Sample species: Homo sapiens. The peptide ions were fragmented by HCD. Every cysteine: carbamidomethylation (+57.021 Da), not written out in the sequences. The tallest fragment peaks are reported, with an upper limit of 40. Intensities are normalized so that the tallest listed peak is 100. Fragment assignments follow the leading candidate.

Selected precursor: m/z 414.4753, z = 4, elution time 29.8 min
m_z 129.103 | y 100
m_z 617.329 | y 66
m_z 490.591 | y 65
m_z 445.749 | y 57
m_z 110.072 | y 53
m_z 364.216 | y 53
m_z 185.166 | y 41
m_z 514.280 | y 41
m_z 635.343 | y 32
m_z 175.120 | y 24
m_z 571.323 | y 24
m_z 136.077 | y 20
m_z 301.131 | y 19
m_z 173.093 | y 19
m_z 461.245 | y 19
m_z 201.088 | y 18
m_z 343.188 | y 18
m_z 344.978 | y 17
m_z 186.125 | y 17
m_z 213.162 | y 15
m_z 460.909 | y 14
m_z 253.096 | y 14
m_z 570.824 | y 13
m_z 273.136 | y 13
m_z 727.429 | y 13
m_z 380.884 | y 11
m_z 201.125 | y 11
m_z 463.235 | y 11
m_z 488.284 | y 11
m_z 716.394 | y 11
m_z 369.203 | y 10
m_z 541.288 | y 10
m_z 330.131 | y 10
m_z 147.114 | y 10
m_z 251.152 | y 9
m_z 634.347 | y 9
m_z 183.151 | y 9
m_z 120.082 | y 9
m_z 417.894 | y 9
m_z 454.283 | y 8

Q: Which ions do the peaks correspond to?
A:
m/z 175.120: y1
m/z 727.429: y6
m/z 364.216: y6(2+)
m/z 445.749: y7(2+)
m/z 514.280: y8(2+)
m/z 343.188: y8(3+)
m/z 570.824: y9(2+)
m/z 380.884: y9(3+)
m/z 635.343: y10(2+)
m/z 490.591: y12(3+)
m/z 186.125: b2
m/z 120.082: b3-18(2+)
m/z 173.093: int. AE-28
m/z 201.088: int. AE
m/z 251.152: int. LH
m/z 273.136: int. HY-28
m/z 301.131: int. HY
m/z 330.131: int. AEE
m/z 110.072: imm(H)
m/z 136.077: imm(Y)

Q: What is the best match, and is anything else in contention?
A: GKAEELHYPLGERR - 99%

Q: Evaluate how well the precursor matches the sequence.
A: The error is +8.1 ppm, given a calculated m/z of 414.4720.

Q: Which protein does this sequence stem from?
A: Reticulocalbin-2 (RCN2, Q14257), residues 23 to 36.

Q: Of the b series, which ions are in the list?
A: b2.